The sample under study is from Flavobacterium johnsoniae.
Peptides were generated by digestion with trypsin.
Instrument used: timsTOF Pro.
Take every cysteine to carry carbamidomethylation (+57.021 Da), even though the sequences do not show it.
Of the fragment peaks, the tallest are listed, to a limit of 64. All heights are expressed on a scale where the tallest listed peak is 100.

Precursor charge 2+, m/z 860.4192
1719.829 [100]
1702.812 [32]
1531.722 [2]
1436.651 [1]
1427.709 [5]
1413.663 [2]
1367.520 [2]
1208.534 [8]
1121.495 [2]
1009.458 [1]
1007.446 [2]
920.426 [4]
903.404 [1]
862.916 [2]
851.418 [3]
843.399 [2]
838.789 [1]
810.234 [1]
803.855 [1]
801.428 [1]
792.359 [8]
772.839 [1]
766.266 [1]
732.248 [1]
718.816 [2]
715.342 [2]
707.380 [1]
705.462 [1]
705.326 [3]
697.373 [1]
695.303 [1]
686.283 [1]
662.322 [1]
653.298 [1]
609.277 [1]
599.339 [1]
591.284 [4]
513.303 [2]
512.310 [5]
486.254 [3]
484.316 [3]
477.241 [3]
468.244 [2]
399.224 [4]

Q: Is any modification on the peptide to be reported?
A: Modifications to report: none.

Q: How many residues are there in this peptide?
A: Number of residues: 16.

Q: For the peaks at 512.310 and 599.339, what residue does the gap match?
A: The separation is 87.029, consistent with serine (S) at residue mass 87.032.

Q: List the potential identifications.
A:
* LGIDLSNSQSNNTNSR, probability 99%

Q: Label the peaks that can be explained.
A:
399.224  b4
477.241  y4
484.316  a5
512.310  b5
591.284  y5
599.339  b6
705.326  y6
718.816  y13++
792.359  y7
851.418  p-H2O++
903.404  y8-NH3
920.426  y8
1007.446  y9
1121.495  y10
1208.534  y11
1436.651  y13
1531.722  y14-H2O
1719.829  p

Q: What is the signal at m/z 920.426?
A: mz=920.426; ion=y8; description=the last 8 residues (QSNNTNSR), charge 1+

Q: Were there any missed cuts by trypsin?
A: No, none.

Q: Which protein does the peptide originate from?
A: Cell division protein FtsZ (ftsZ, A0A1J7CQR7), residues 622 to 637.